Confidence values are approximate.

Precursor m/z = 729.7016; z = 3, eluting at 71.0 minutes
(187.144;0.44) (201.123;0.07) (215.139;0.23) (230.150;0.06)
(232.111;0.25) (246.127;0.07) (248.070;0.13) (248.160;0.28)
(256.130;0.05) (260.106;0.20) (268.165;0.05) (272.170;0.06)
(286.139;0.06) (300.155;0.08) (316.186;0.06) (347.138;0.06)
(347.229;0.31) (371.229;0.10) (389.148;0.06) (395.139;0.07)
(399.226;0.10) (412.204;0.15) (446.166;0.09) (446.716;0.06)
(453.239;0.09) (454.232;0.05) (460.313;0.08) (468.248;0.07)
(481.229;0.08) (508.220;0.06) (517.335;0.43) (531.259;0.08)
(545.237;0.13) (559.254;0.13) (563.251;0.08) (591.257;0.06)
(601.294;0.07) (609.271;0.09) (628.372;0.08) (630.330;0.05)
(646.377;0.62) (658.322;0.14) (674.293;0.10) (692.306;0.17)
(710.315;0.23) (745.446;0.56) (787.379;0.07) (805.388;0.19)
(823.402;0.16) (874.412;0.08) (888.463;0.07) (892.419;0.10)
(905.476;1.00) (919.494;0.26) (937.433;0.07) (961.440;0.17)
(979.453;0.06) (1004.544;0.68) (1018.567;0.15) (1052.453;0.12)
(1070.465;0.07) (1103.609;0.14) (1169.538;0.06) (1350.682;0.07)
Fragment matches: -
Possible sequences: none found
Measured neutral mass: 2186.083 Da

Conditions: The sample material stems from Homo sapiens. Recorded for this sample: strain: HEK293T; material: cells; treatment: paclitaxel (mitotic arrest); time: mitosis; medium: DMEM with 10% fetal bovine serum; extract: anti-FLAG immunoprecipitation, in-gel digest. Digestion: trypsin. Instrument: Q Exactive HF, HCD.